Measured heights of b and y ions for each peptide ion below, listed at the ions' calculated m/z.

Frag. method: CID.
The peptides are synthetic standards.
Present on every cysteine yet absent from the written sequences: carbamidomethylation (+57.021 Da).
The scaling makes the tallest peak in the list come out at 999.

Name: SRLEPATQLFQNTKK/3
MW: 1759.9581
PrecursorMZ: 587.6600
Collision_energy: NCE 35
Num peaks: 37
243.6372 20 b4++
244.1404 30 b2
245.6528 10 y4++
275.2078 30 y2
292.1635 50 b5++
327.6821 70 b6++
357.2245 20 b3
376.2554 40 y3
378.2060 240 b7++
383.2163 160 y6++
439.7584 160 y7++
442.2352 170 b8++
486.2671 420 b4
490.2984 310 y4
498.7773 310 b9++
503.7876 90 y8++
554.3115 200 y9++
572.3115 110 b10++
583.3198 10 b5
618.3569 280 y5
636.3408 30 b11++
638.3564 170 y11++
654.3569 460 b6
693.3622 40 b12++
743.8860 120 b13++
755.4046 260 b7
759.4197 100 y13++
765.4254 999 y6
807.9335 40 b14++
878.5094 480 y7
883.4632 480 b8
996.5472 190 b9
1006.5680 110 y8
1107.6157 30 y9
1143.6157 40 b10
1271.6743 30 b11
1486.7649 20 b13

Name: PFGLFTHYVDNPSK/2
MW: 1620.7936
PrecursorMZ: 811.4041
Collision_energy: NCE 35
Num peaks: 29
234.1448 10 y2
245.1284 30 b2
302.1499 120 b3
331.1976 130 y3
415.2340 100 b4
445.2405 569 y4
560.2675 100 y5
562.3024 90 b5
604.2908 30 y10++
646.3090 90 b11++
659.3359 150 y6
660.8328 50 y11++
663.3501 50 b6
689.3435 370 y12++
694.8353 40 b12++
738.3513 70 b13++
762.8777 260 y13++
800.4090 130 b7
822.3992 210 y7
959.4581 300 y8
963.4723 140 b8
1060.5059 450 y9
1062.5408 180 b9
1177.5676 999 b10
1207.5742 410 y10
1291.6106 350 b11
1320.6583 30 y11
1377.6797 110 y12
1475.6954 20 b13

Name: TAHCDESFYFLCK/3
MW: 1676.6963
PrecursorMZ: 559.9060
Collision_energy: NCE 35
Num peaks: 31
173.0921 280 b2
235.5945 40 b4++
284.1516 110 y4++
293.1079 30 b5++
307.1435 200 y2
310.1510 20 b3
357.6292 190 b6++
365.6833 470 y5++
401.1452 200 b7++
420.2275 450 y3
439.2175 430 y6++
470.1816 60 b4
474.6794 719 b8++
482.7335 220 y7++
547.2548 559 y8++
567.2960 779 y4
585.2086 60 b5
604.7682 30 y9++
629.7453 260 b10++
684.7836 40 y10++
686.2874 300 b11++
714.2512 190 b6
730.3593 999 y5
753.3130 30 y11++
766.3027 240 b12++
788.8316 20 y12++
801.2832 290 b7
877.4277 270 y6
948.3516 290 b8
964.4597 90 y7
1111.4149 80 b9

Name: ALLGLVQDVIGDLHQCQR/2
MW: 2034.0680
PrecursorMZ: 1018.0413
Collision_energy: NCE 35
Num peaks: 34
355.2340 30 b4
463.2082 100 y3
468.3181 70 b5
567.3865 80 b6
591.2668 200 y4
613.3090 10 y10++
670.8224 10 y11++
695.4450 40 b7
728.3257 320 y5
734.8517 30 y12++
784.3859 90 y13++
810.4720 110 b8
840.9279 40 y14++
841.4097 999 y6
869.4387 170 y15++
909.5404 150 b9
925.9807 200 y16++
956.4366 180 y7
982.5228 20 y17++
1022.6245 30 b10
1079.6459 20 b11
1126.5422 500 y9
1194.6729 90 b12
1225.6106 320 y10
1307.7570 40 b13
1340.6376 290 y11
1444.8158 180 b14
1468.6962 280 y12
1567.7645 140 y13
1572.8744 110 b15
1680.8486 10 y14
1732.9050 20 b16
1737.8701 20 y15
1860.9636 40 b17

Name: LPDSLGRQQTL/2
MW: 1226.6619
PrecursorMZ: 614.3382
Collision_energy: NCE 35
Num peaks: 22
211.1441 20 b2
233.1496 70 y2
326.1711 90 b3
413.2031 80 b4
434.2378 30 b8++
489.2667 50 y4
498.2671 270 b9++
509.2698 30 y9++
526.2871 180 b5
548.7909 669 b10++
557.7962 999 y10++
583.3086 70 b6
645.3679 50 y5
702.3893 500 y6
739.4097 90 b7
815.4734 120 y7
867.4683 100 b8
902.5054 170 y8
995.5269 180 b9
1017.5323 160 y9
1096.5746 10 b10
1114.5851 30 y10